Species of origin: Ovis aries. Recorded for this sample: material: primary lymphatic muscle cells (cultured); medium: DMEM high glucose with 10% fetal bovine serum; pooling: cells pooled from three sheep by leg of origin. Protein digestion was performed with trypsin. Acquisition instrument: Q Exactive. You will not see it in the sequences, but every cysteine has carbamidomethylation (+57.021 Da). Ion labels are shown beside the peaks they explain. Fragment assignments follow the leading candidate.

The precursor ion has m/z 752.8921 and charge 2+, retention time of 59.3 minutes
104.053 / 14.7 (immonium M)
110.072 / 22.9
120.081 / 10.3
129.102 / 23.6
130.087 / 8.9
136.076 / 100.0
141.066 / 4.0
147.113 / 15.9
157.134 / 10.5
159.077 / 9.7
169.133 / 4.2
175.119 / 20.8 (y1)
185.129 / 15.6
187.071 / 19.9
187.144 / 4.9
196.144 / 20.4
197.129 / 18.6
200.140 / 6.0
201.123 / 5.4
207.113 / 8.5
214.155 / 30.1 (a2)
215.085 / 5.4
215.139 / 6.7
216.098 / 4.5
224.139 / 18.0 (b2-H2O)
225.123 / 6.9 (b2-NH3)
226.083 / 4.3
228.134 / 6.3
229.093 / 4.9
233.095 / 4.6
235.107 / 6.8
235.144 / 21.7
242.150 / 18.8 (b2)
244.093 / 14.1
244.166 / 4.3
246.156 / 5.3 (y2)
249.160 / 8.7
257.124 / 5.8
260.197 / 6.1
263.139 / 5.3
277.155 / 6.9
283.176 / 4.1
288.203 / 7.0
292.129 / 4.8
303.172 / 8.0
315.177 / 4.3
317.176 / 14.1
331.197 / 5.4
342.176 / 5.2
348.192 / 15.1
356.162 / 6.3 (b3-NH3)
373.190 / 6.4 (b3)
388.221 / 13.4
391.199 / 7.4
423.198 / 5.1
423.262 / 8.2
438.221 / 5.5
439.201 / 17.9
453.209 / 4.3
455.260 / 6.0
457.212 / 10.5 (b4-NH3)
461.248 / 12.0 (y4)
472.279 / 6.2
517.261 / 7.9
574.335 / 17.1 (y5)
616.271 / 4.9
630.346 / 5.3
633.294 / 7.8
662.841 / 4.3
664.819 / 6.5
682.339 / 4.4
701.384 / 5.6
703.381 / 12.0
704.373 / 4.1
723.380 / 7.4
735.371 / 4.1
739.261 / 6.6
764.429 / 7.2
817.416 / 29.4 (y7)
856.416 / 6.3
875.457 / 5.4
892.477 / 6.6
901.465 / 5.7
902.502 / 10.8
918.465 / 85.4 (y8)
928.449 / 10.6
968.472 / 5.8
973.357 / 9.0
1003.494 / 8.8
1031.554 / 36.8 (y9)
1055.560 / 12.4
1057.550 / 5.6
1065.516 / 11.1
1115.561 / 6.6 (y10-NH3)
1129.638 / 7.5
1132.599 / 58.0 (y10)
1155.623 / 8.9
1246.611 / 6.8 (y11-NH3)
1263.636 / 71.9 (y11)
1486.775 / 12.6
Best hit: QLMTLTNELSQAR
Estimated confidence: 99%
Modified residues: none; Molecular formula: C62H109N19O22S; Calculated monoisotopic mass: 1503.7715 Da; Precursor mass error: -1.2 ppm; Intensity explained: 37%; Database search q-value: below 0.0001; Observed mass: 1503.770 Da